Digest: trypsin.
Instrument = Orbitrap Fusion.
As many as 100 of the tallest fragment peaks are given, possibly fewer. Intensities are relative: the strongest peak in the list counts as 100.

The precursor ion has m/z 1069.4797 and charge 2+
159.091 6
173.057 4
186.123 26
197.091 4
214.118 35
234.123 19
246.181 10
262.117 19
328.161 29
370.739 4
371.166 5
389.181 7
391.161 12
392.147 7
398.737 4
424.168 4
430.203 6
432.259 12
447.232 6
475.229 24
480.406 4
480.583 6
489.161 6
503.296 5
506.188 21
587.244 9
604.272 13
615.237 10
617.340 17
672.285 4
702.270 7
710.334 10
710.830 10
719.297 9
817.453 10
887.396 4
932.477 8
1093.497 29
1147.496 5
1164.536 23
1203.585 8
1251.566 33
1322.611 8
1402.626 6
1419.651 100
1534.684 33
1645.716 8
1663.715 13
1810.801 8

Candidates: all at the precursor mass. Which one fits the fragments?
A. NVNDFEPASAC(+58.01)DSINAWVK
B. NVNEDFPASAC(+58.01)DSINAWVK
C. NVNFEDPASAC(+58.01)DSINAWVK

Option C.

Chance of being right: 99%
Interpreted peaks: 159.091 (Imm-W), 186.123 (a2), 197.091 (b2-17), 214.118 (b2), 234.123 (internal-NF-28), 246.181 (y2), 262.117 (internal-NF), 328.161 (b3), 391.161 (internal-NFE), 392.147 (internal-FED), 432.259 (y3), 447.232 (a4), 475.229 (b4), 503.296 (y4), 506.188 (internal-NFED), 587.244 (b5-17), 604.272 (b5), 617.340 (y5), 702.270 (b6-17), 710.334 (y13(2+)), 710.830 (y13(2+)+i), 719.297 (b6), 817.453 (y7), 887.396 (b8), 932.477 (y8), 1093.497 (y9), 1147.496 (y10-17), 1164.536 (y10), 1251.566 (y11), 1322.611 (y12), 1402.626 (y13-17), 1419.651 (y13), 1534.684 (y14), 1645.716 (y15-18), 1663.715 (y15), 1810.801 (y16)